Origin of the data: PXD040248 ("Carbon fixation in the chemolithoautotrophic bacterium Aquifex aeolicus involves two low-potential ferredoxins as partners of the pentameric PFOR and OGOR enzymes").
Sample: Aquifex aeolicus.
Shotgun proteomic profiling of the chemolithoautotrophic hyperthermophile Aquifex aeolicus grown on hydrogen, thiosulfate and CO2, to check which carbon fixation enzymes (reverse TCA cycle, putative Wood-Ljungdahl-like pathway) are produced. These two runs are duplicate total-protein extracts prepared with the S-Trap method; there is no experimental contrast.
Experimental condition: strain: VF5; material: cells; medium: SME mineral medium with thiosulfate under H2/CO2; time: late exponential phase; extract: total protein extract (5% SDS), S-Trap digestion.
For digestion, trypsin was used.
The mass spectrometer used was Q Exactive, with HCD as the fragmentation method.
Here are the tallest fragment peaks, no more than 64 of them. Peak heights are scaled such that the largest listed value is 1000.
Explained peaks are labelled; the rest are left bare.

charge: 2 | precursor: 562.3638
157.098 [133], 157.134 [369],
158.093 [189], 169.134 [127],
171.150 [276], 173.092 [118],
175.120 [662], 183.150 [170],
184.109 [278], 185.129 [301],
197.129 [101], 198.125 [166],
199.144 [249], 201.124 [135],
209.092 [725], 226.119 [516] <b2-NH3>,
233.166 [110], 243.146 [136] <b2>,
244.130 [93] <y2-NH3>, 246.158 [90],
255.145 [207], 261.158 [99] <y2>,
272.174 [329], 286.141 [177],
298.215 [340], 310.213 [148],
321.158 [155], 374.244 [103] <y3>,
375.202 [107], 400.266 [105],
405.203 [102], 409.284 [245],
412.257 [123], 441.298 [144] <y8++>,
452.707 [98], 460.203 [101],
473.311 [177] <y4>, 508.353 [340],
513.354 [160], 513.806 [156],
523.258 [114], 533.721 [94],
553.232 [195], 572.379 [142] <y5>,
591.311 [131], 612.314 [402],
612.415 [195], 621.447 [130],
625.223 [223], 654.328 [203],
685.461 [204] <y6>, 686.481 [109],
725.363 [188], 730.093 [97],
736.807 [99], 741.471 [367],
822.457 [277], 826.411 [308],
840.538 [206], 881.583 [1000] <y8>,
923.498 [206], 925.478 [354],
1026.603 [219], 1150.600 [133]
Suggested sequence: NKPVIVVINK
How sure: very strong
Mods: none; Precursor mass error: +0.5 ppm; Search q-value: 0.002; Protein match: GTPase Era (era, O67800); Neutral mass: 1122.713 Da; Peptide ends: one end was not made by the enzyme